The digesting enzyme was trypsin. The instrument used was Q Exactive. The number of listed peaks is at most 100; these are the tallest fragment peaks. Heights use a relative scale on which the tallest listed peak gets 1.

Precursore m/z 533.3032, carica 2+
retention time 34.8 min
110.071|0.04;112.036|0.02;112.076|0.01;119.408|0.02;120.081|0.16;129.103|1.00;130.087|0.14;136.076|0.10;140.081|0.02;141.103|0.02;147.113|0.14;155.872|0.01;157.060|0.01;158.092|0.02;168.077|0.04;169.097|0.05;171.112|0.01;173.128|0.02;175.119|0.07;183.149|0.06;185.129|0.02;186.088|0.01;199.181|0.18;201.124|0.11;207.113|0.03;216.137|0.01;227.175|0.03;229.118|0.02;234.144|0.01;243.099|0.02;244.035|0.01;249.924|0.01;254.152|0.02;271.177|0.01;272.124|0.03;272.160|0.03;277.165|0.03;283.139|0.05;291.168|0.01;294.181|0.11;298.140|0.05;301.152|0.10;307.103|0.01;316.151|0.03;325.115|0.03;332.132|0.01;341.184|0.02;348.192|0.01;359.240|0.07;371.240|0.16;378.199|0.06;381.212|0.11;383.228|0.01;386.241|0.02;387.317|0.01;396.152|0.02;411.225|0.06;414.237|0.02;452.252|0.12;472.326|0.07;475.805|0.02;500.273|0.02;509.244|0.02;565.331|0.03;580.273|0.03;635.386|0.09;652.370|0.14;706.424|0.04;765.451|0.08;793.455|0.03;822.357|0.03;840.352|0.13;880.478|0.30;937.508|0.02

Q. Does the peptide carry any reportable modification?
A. No modification to report.

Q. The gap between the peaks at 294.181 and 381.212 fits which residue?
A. Between the peaks lies a gap of 87.031, matching serine (S), for which the residue mass is 87.032.

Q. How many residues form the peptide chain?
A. 10 residues.

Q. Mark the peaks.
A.
120.081  imm(F)
129.103  y(1)-H2O
130.087  y(1)-NH3
147.113  y(1)
169.097  b(2)-NH3
254.152  internal SLA-H2O
272.160  internal SLA
283.139  b(3)-H2O
294.181  y(2)
298.140  internal DLS-H2O
301.152  b(3)
316.151  internal DLS
378.199  b(8)-NH3(2+)
381.212  y(3)
383.228  y(7)(2+)
386.241  a(4)
414.237  b(4)
452.252  y(4)
565.331  y(5)
652.370  y(6)
765.451  y(7)
880.478  y(8)

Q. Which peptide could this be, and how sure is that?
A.
- GKDLSLASFK (confidence 99%)
Likely co-fragmented peptide: QGSSAYLALR (2+, m/z 533.29): y(1) 175.119, b(2) 186.088, y(3) 359.240, y(4) 472.326, y(5) 635.386, y(6) 706.424, y(7) 793.455, y(9) 937.508